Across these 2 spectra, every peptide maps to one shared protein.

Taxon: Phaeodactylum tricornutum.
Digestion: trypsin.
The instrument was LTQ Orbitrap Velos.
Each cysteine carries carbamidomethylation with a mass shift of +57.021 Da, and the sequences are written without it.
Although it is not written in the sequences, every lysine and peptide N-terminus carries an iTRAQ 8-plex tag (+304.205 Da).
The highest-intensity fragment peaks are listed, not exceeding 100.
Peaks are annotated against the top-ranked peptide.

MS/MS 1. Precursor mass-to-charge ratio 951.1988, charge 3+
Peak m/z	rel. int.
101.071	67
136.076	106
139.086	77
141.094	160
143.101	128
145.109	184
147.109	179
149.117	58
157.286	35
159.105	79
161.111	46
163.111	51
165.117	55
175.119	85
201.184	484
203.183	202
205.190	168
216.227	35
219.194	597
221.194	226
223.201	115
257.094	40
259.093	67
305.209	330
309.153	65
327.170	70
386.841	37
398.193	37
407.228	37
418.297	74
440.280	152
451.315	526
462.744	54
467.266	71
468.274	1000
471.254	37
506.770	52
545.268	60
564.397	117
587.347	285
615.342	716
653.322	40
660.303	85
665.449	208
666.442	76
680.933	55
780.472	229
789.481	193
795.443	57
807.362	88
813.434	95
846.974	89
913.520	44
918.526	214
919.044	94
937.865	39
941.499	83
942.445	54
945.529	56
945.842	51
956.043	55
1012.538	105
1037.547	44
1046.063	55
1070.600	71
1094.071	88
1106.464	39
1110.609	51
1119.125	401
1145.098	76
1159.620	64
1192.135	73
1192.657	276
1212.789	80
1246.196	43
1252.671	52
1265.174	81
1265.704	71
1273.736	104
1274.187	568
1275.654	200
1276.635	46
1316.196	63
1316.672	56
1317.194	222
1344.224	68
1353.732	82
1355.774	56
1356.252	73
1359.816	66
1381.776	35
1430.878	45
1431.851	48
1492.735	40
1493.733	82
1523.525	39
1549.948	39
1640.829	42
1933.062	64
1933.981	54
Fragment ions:
ion	m/z
imm Q	101.07
imm Y	136.08
a1	440.28
y1	451.32
b1	468.27
int. PTQAF	545.27
y2	564.40
a2	587.35
b2	615.34
y3	665.45
y4	780.47
y8 2+	789.48
b4-H2O	795.44
b4	813.43
b5	941.50
precursor-NH3 3+	945.53
y11 2+	956.04
b6	1012.54
y13 2+	1070.60
b13 2+	1094.07
y14-NH3 2+	1110.61
y14 2+	1119.13
b7	1159.62
b15-H2O 2+	1192.14
y15 2+	1192.66
y5	1212.79
y7	1430.88
b10	1492.74
Leading candidate: YFPTQAFN(deam)FAFKDTIK - near certain

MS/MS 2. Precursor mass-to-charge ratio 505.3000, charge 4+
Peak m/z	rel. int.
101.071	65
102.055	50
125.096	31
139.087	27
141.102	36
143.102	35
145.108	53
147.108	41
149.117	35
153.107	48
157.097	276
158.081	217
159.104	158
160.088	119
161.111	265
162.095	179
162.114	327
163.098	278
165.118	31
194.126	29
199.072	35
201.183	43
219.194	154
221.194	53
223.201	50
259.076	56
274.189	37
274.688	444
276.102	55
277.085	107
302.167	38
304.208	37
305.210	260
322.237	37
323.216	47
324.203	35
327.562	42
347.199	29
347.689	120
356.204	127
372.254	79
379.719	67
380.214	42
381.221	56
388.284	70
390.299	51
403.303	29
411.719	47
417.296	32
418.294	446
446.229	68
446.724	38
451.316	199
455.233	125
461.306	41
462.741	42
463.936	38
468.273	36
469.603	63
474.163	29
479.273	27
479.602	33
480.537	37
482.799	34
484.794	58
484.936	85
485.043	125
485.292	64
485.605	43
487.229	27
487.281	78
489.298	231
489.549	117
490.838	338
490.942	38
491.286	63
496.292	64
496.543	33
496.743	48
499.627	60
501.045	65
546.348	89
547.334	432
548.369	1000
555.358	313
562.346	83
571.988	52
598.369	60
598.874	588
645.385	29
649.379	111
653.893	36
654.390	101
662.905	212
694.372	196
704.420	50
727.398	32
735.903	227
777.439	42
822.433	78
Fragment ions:
ion	m/z
imm Q	101.07
imm E	102.06
y2 2+	274.69
int. M(ox)Q	276.10
int. Q(deam)M(ox)	277.09
tag ion	305.21
y3 3+	327.56
a1	390.30
b1	418.29
y1	451.32
precursor-CH4SO 4+	489.30
precursor-CH4SO 4+ isotope	489.55
y3 2+	490.84
y7 3+	491.29
precursor-NH3 4+	501.05
y4-H2O 2+	546.35
b2	547.33
y2	548.37
y4 2+	555.36
int. EK	562.35
y5 2+	598.87
int. SEK	649.38
y6-H2O 2+	653.89
y6-NH3 2+	654.39
y6 2+	662.91
b3	694.37
b7-NH3 2+	727.40
b7 2+	735.90
int. QSEK	777.44
b4	822.43
Leading candidate: LQ(deam)M(ox)QSEKPK - near certain

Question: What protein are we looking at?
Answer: ADP/ATP translocase (PTTT1_LOCUS19544, A0A8J9X2W8).

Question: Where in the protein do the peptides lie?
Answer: YFPTQAFNFAFKDTIK (82-97), LQMQSEKPK (240-248).

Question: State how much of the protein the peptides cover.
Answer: The covered part amounts to 25 of 303 residues (8%).